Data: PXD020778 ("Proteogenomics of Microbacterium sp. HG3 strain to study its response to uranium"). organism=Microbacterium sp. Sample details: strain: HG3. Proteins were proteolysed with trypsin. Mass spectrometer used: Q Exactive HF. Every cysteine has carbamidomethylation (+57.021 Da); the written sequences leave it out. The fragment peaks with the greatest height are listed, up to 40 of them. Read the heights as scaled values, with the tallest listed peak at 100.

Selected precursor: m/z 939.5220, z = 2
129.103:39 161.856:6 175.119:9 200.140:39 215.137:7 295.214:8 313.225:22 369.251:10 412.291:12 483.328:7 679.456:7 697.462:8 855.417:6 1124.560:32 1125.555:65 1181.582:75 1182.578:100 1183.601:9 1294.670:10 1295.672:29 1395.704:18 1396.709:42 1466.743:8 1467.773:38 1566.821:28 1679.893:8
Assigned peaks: y1 +R 175.119 | y7 855.417 | y10 +PAT 1124.560 | y11 +G 1181.582 | y12 +L 1294.670 | y13 +T 1395.704 | y14 +A 1466.743 | b2 +AK 200.140 | b3 +I 313.225 | b4 +V 412.291 | b5 +A 483.328 | b7 +TL 697.462 | b3-H2O 295.214 | b7-H2O 679.456 | y11 13C 1182.578
Suggested sequence: AKIVATLGPATSTYETVR
Certainty: 99%
Modified residues: none | Theoretical neutral mass: 1877.0258 Da | Explained intensity: 56% | Bonds covered: 9 of 17 | Order not fixed by the main ion series: A1-K2, P9-T11, S12-V17